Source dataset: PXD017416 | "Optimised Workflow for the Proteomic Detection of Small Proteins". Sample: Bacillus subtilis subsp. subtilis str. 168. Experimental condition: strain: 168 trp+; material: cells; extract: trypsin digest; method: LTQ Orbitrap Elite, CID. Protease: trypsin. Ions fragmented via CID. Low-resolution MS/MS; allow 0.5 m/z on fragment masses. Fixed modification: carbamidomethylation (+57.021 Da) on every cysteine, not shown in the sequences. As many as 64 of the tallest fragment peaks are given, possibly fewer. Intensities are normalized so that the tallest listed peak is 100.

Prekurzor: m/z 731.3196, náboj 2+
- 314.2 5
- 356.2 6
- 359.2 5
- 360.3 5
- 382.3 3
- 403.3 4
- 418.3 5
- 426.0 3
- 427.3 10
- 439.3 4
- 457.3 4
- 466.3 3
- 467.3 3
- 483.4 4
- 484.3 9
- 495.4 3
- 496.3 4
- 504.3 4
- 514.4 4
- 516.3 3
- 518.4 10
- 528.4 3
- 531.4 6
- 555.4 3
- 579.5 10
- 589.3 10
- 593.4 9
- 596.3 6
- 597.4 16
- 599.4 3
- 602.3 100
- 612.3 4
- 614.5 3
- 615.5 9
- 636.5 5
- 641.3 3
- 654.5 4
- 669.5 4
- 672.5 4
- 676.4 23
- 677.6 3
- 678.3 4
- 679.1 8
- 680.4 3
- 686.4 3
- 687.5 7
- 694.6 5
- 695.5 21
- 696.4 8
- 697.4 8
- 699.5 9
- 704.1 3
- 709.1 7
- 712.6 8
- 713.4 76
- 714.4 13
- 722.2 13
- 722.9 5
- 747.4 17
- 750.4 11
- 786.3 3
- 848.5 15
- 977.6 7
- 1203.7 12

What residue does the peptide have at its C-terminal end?
Arginine [R].

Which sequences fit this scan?
EEPEETASADVER 99%

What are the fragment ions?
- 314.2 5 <none>
- 356.2 6 <b3>
- 359.2 5 <none>
- 360.3 5 <none>
- 382.3 3 <none>
- 403.3 4 <y3>
- 418.3 5 <none>
- 426.0 3 <none>
- 427.3 10 <none>
- 439.3 4 <none>
- 457.3 4 <a4>
- 466.3 3 <none>
- 467.3 3 <b4-18>
- 483.4 4 <none>
- 484.3 9 <none>
- 495.4 3 <none>
- 496.3 4 <none>
- 504.3 4 <none>
- 514.4 4 <none>
- 516.3 3 <none>
- 518.4 10 <y4>
- 528.4 3 <none>
- 531.4 6 <none>
- 555.4 3 <none>
- 579.5 10 <none>
- 589.3 10 <y5>
- 593.4 9 <y11-18(2+)>
- 596.3 6 <b5-18>
- 597.4 16 <none>
- 599.4 3 <none>
- 602.3 100 <y11(2+)>
- 612.3 4 <none>
- 614.5 3 <none>
- 615.5 9 <none>
- 636.5 5 <none>
- 641.3 3 <none>
- 654.5 4 <none>
- 669.5 4 <none>
- 672.5 4 <none>
- 676.4 23 <y6>
- 677.6 3 <none>
- 678.3 4 <none>
- 679.1 8 <none>
- 680.4 3 <none>
- 686.4 3 <none>
- 687.5 7 <none>
- 694.6 5 <none>
- 695.5 21 <none>
- 696.4 8 <none>
- 697.4 8 <none>
- 699.5 9 <none>
- 704.1 3 <none>
- 709.1 7 <none>
- 712.6 8 <none>
- 713.4 76 <none>
- 714.4 13 <none>
- 722.2 13 <p-18(2+)>
- 722.9 5 <none>
- 747.4 17 <y7>
- 750.4 11 <none>
- 786.3 3 <b7>
- 848.5 15 <y8>
- 977.6 7 <y9>
- 1203.7 12 <y11>